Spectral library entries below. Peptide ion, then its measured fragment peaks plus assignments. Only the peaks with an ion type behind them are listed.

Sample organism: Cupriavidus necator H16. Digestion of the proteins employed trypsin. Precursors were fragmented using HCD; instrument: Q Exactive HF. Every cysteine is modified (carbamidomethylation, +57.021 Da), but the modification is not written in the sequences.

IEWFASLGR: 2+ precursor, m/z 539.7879
84.045 4 E-H2O immonium
86.097 100 L/I immonium
102.055 5 E immonium
120.081 28 F immonium
143.118 8 internal LG-CO
158.092 2 y1-NH3
159.092 54 W immonium
171.113 4 internal LG
175.119 7 y1
215.115 2 y2-NH3
215.139 46 a2
232.141 6 y2
243.134 32 b2
288.134 3 internal EW-CO
298.119 3 internal EW-H2O
306.160 15 internal WF-CO
316.130 2 internal EW
334.156 4 internal WF
345.224 4 y3
405.191 2 internal WFA
410.211 13 y7-NH3^2
418.723 2 y7^2
429.214 5 b3
432.257 18 y4
503.294 42 y5
650.362 46 y6
836.442 51 y7
947.474 2 y8-H2O
965.485 10 y8
P(correct): 0.99

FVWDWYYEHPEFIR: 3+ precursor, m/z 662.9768
159.092 75 W immonium
175.119 18 y1
219.149 100 a2
247.144 21 b2
274.119 7 internal WD-CO
302.114 26 internal WD
399.717 7 y6^2
435.272 6 y3
465.176 8 internal DWY
488.194 12 internal WDW
545.769 11 y8^2
627.302 22 y9^2
661.367 68 y5
711.827 7 y10-NH3^2
720.341 23 y10^2
777.855 18 y11^2
798.427 34 y6
862.384 12 y12-NH3^2
870.895 22 y12^2
871.396 28 y12^2 isotope
927.464 23 y7
1090.532 37 y8
1253.596 20 y9
P(correct): 0.99

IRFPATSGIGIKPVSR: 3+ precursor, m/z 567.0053
120.081 13 F immonium
143.118 7 internal GI-CO
171.113 3 internal GI
175.119 12 y1
197.129 3 internal PV
229.640 5 y4^2
253.166 8 b2-NH3
270.193 4 b2
293.687 12 y5^2
316.166 19 internal FPA
343.703 3 b6^2
378.214 3 b7-H2O^2
378.740 19 y7^2
406.724 7 b8-H2O^2
415.730 5 b8^2
417.260 4 b3
435.283 6 y8^2
441.245 4 y4-NH3
458.272 100 y4
463.793 5 y9^2
500.785 4 b10^2
507.309 7 y10^2
561.003 11 precursor-H2O^3
561.336 13 precursor-NH3^3
585.351 7 b5
586.367 36 y5
641.877 6 y13^2
686.400 7 b6
699.450 11 y6
715.412 7 y14^2
756.473 54 y7
773.430 5 b7
830.452 53 b8
869.558 4 y8
915.541 12 a9
926.579 5 y9
943.538 11 b9
1000.558 30 b10
1013.619 3 y10
1085.649 16 a11
1113.643 20 b11
P(correct): 0.99

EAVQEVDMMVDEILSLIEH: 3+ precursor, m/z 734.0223
156.077 85 y1
173.093 6 a2
201.087 18 b2
201.124 15 internal LS
215.103 21 internal VD
217.082 6 internal DE-CO
228.134 10 internal VQ
245.077 40 internal DE
258.109 14 internal QE
267.109 41 y2-H2O
282.144 6 b3-H2O
285.120 54 y2
296.197 13 internal ILS-H2O
300.156 10 b3
314.208 15 internal ILS
344.145 17 internal EVD
346.143 13 internal VDM
357.176 17 internal VQE
358.160 13 internal DEI
378.116 8 internal DMM
398.203 45 y3
410.204 9 b4-H2O
427.291 7 internal ILSL
428.216 9 b4
443.250 8 internal EILS
472.204 9 internal QEVD
477.184 8 internal VDMM
511.288 30 y4
539.247 16 b5-H2O
557.257 19 b5
580.311 7 y5-H2O
598.320 91 y5
638.314 12 b6-H2O
656.325 18 b6
693.394 7 y6-H2O
711.404 100 y6
753.341 19 b7-H2O
771.353 38 b7
824.487 25 y7
884.378 9 b8-H2O
902.393 56 b8
953.533 14 y8
1015.423 10 b9-H2O
1033.433 40 b9
1068.558 45 y9
1132.497 11 b10
1167.629 14 y10
1247.532 9 b11
1376.568 9 b12
P(correct): 0.99